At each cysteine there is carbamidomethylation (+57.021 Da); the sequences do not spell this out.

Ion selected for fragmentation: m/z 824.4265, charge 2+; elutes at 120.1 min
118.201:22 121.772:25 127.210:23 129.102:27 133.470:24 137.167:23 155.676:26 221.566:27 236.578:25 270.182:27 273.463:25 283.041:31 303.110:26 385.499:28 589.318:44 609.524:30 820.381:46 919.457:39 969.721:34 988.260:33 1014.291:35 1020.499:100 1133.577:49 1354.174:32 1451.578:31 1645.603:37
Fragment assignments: {"589.32": "y5", "820.38": "y7", "919.46": "y8", "1020.50": "y9", "1133.58": "y10", "270.18": "b3", "129.10": "a2", "303.11": "internal-CAA"}
Interpretation: VGLNMLTVCAAEELK
Match probability: 90%
Calculated monoisotopic mass: 1646.8372 Da; Mass error: +0.8 ppm; Matched intensity: 41%; Protein: C-factor-like (LOC115575889, A0A671YWJ9); Location: 183-197; Precursor neutral mass: 1646.838 Da

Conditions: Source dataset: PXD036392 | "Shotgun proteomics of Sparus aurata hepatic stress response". Source organism: Sparus aurata. Conditions of this sample: material: liver; trial: net handling; time: 45 days. Cleaved with trypsin. Recorded on Q Exactive.